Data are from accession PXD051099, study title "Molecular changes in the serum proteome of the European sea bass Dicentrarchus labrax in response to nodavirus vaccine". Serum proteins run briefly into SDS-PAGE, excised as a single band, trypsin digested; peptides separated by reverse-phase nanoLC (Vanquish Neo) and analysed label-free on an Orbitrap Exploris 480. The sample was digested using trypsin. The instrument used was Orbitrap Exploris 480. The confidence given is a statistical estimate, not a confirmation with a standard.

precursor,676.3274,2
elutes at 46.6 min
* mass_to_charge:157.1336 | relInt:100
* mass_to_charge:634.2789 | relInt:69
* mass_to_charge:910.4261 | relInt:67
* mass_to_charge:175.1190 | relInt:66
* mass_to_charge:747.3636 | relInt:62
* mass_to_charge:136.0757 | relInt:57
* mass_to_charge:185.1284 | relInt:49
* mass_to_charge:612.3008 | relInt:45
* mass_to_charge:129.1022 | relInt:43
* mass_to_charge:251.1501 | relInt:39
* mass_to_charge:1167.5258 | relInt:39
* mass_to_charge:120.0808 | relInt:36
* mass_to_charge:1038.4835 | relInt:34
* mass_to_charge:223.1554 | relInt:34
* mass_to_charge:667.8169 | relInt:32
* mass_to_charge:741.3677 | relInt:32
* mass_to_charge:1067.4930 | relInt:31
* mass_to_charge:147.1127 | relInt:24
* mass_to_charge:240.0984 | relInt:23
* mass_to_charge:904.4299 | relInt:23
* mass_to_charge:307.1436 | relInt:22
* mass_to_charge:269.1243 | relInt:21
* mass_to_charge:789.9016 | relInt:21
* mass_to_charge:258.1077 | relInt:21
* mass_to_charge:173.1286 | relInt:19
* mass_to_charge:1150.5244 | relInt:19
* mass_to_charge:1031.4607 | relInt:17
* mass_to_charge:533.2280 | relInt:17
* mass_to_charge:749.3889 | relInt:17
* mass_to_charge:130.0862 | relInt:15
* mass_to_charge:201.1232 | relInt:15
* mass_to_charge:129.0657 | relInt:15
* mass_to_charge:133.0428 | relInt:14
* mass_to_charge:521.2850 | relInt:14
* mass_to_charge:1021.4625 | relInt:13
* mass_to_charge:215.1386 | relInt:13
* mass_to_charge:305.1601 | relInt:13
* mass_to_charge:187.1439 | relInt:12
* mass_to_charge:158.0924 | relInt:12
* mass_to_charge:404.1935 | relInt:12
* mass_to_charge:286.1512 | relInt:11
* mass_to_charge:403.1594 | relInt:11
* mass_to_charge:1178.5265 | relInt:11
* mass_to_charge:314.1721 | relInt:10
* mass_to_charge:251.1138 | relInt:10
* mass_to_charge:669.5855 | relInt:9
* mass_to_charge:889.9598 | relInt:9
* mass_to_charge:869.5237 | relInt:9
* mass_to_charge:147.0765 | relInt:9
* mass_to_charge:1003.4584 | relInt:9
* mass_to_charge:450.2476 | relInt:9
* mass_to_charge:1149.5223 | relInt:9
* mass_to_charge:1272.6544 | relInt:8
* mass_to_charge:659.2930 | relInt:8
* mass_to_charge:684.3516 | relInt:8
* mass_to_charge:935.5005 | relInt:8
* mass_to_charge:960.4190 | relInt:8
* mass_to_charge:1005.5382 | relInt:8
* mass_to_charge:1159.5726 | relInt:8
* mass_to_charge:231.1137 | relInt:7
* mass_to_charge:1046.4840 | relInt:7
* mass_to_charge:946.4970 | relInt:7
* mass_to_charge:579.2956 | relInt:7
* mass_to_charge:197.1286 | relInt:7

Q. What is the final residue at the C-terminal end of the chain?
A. Arginine (R)

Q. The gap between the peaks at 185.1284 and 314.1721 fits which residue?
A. A difference of 129.0437 is observed; it matches glutamate (E), residue mass 129.0426.

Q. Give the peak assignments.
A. 175.1190 y1 +R | 533.2280 y4 +END | 634.2789 y5 +T | 747.3636 y6 +L | 910.4261 y7 +Y | 1038.4835 y8 +Q | 1167.5258 y9 +E | 185.1284 b2 +AI | 314.1721 b3 +E | 158.0924 y1-NH3 | 1021.4625 y8-NH3 | 1149.5223 y9-H2O | 157.1336 a2 | 667.8169 prec-NH3^2 | 187.1439 int. LT-CO | 197.1286 int. LT-H2O | 215.1386 int. LT | 240.0984 int. EQ-H2O | 258.1077 int. EQ | 136.0757 immonium Y

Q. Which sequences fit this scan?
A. AIEQYLTENDR
Probability correct: 0.99
Close rivals: nothing close

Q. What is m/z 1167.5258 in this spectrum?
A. m/z 1167.5258 is labelled y9, which refers to the last 9 residues (EQYLTENDR), charge 1+.

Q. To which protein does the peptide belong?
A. Complement component C7 (c7a, A0A8C4FDD5), residues 487 to 497.

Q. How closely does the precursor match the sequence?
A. From the calculated m/z, 676.3281, an error of -1.0 ppm follows.